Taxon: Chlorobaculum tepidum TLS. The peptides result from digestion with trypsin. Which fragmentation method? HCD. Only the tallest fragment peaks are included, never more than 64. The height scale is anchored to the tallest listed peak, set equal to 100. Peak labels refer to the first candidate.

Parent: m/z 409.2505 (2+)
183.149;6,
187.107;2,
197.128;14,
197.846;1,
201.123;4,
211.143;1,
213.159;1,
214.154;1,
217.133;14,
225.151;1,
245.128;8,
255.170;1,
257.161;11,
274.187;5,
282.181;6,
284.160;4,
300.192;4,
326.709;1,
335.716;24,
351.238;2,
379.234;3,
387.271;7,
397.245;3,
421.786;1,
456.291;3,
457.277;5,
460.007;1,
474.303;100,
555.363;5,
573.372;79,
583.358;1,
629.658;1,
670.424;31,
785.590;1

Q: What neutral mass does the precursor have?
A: Mass (neutral) 816.486 Da, computed as (m/z − 1.00728) × 2.

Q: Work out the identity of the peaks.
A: 474.303 y(4) | 573.372 y(5) | 670.424 y(6) | 335.716 y(6)++ | 217.133 a(2) | 197.128 int. PV | 257.161 y(2)-NH3 | 245.128 b(2) | 387.271 y(3) | 282.181 int. VSL-H2O | 555.363 y(5)-H2O | 274.187 y(2) | 457.277 y(4)-NH3 | 300.192 int. VSL | 201.123 int. SL | 284.160 int. PVS | 397.245 int. PVSL | 456.291 y(4)-H2O | 187.107 int. VS | 326.709 y(6)-H2O++ | 213.159 int. LV

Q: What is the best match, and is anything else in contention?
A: FPVSLVR
Conf.: confident, 99%
Other candidates: n/a

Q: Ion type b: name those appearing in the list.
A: b2.

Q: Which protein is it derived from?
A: Pentapeptide repeat family protein (CT1045, Q8KDK2), residues 481 to 487.

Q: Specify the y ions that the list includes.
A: y2, y3, y4, y5 and y6.

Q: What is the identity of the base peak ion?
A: m/z 474.303: y(4), the last 4 residues (SLVR), charge 1+.